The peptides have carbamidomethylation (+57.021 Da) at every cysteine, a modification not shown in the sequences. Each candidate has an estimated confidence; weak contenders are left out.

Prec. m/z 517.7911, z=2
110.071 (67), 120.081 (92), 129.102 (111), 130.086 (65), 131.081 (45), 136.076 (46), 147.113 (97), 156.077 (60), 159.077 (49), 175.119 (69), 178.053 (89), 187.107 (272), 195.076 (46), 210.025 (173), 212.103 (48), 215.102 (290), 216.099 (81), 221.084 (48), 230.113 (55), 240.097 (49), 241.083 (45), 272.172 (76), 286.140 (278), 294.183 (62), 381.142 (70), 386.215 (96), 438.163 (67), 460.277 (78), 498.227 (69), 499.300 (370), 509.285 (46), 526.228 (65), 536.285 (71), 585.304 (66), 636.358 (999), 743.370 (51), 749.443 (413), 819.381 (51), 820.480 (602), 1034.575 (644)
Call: DVALHINPR (high, 99%)
PTMs: none
Formula: C45H75N15O13
Precursor mass error: +0.7 ppm
Matched intensity: 72%
Precursor neutral mass: 1033.568 Da
Order not shown by the fragments: none
Explained peaks:
110.071 67 Imm-H
120.081 92 ?
129.102 111 ?
130.086 65 ?
131.081 45 ?
136.076 46 ?
147.113 97 ?
156.077 60 ?
159.077 49 ?
175.119 69 y_1
178.053 89 ?
187.107 272 a_2
195.076 46 ?
210.025 173 ?
212.103 48 internal-NP
215.102 290 b_2
216.099 81 ?
221.084 48 ?
230.113 55 ?
240.097 49 ?
241.083 45 ?
272.172 76 y_2
286.140 278 b_3
294.183 62 ?
381.142 70 ?
386.215 96 y_3
438.163 67 ?
460.277 78 y_8^2+
498.227 69 ?
499.300 370 y_4
509.285 46 ?
526.228 65 ?
536.285 71 b_5
585.304 66 ?
636.358 999 y_5
743.370 51 ?
749.443 413 y_6
819.381 51 ?
820.480 602 y_7
1034.575 644 parent

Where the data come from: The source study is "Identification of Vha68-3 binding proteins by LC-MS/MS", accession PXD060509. The sample was taken from Drosophila melanogaster. The study identifies proteins that bind Vha68-3 in Drosophila S2 cells. HA-tagged Vha68-3 was expressed and immunoprecipitated with anti-HA beads, and bound proteins were identified by label-free LC-MS/MS and compared with a control immunoprecipitation. Sample conditions: strain: S2 cell line; material: cells; extract: anti-HA immunoprecipitate, in-gel digest. Digested with trypsin. Note that the instrument was Orbitrap Fusion Lumos. Fragment peaks have been charge-reduced to 1+ wherever their charge could be determined.